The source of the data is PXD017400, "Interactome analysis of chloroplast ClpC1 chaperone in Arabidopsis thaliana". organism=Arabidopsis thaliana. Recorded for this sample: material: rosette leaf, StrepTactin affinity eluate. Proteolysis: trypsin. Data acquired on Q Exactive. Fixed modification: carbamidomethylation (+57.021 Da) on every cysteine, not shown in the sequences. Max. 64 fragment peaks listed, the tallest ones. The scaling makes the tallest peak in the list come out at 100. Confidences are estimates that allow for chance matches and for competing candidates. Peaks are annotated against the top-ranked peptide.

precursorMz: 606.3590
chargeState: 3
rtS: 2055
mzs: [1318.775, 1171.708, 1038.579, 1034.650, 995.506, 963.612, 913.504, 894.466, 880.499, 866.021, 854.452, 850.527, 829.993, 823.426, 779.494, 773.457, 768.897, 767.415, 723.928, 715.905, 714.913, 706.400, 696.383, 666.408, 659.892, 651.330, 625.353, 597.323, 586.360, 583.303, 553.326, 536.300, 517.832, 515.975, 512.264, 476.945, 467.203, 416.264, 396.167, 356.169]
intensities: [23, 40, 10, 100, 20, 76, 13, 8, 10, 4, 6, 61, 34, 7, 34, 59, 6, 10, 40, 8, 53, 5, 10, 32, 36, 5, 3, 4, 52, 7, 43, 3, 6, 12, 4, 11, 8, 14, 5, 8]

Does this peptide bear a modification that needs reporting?
None.

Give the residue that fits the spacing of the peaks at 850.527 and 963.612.
Observed difference: 113.085. Matching residue: leucine or isoleucine (L/I). Residue mass: 113.084.

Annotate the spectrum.
m/z 416.264: y3
m/z 512.264: int. VQFH
m/z 515.975: y13+++
m/z 517.832: y9++
m/z 536.300: y4-NH3
m/z 553.326: y4
m/z 586.360: y10++
m/z 659.892: y11++
m/z 666.408: y5
m/z 723.928: y12++
m/z 773.457: y13++
m/z 779.494: y6
m/z 829.993: y14++
m/z 850.527: y7
m/z 854.452: b8
m/z 963.612: y8
m/z 1034.650: y9
m/z 1038.579: b10
m/z 1171.708: y10
m/z 1318.775: y11

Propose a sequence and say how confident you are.
SALVQFHALALLHQIR
Probability: 0.99